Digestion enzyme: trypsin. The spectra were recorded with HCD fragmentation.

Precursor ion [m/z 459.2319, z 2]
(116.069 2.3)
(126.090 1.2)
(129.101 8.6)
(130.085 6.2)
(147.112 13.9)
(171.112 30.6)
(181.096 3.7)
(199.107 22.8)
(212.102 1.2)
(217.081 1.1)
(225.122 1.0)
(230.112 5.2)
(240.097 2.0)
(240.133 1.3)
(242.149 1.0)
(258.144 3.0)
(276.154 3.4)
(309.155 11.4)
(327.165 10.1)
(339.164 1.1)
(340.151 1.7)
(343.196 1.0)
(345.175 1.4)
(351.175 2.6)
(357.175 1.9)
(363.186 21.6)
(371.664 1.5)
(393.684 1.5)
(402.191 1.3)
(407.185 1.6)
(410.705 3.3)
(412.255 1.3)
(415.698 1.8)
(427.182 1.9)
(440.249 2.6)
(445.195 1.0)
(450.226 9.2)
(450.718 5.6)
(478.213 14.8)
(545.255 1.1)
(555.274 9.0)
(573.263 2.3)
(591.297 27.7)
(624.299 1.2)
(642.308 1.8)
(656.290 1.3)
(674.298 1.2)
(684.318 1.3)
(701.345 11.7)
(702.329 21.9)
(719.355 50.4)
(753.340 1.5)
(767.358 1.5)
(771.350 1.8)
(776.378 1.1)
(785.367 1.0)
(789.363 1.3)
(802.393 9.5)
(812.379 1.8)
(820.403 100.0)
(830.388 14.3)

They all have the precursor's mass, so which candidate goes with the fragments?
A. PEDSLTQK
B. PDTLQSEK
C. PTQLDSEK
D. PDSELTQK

Choice C (PTQLDSEK).

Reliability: 0.99
Ion assignments: 820.403 y7, 719.355 y6, 171.112 a2, 591.297 y5, 199.107 b2, 702.329 y6-NH3, 363.186 y3, 478.213 y4, 147.112 y1, 701.345 y6-H2O, 309.155 b3-H2O, 327.165 b3, 802.393 y7-H2O, 450.226 precursor-H2O²⁺, 555.274 b5, 129.101 y1-H2O, 130.085 y1-NH3, 450.718 precursor-NH3²⁺, 230.112 internal TQ, 181.096 b2-H2O, 276.154 y2, 410.705 y7²⁺, 258.144 y2-H2O, 440.249 b4, 351.175 y6-H2O²⁺, 357.175 internal QLD, 771.350 b7, 642.308 b6, 753.340 b7-H2O, 345.175 y3-H2O, 402.191 y7-NH3²⁺, 412.255 a4, 212.102 internal TQ-H2O, 624.299 b6-H2O, 217.081 internal SE, 242.149 internal QL, 343.196 internal TQL, 445.195 internal LDSE